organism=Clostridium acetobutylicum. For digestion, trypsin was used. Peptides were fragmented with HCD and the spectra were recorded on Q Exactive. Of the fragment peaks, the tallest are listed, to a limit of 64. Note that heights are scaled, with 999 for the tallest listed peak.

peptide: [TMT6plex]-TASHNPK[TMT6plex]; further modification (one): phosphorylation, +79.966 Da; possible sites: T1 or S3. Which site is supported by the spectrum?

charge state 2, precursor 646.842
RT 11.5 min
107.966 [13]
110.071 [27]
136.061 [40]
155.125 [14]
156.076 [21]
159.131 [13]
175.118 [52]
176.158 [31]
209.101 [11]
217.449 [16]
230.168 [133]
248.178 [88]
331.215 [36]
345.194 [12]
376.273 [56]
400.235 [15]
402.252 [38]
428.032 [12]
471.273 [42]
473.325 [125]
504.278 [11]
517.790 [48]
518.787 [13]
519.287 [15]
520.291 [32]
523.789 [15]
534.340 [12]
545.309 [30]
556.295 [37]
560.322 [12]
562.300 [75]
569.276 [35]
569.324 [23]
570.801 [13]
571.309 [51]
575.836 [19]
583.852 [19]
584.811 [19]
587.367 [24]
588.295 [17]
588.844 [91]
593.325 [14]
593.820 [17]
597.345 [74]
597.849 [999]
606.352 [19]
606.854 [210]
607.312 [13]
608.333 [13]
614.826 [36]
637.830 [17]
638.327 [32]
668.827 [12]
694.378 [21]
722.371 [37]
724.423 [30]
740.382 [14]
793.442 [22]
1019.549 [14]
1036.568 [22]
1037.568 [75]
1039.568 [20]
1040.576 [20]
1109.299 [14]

The modification is placed on S3, which gives [TMT6plex]-TAS[Phospho]HNPK[TMT6plex]. When tested against b1 at 331.215 and b2 at 402.252, the placement at S3 holds and the placement at T1 does not.

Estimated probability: 99%
Peaks accounted for:
376.273	y1
473.325	y2
587.367	y3
724.423	y4
331.215	b1
402.252	b2
793.442	y5-98
471.273	b3-98
608.333	b4-98
722.371	b5-98
597.849	prec-98^2+
637.830	prec-18^2+
638.327	prec-17^2+
110.071	imm. H
230.168	intact tag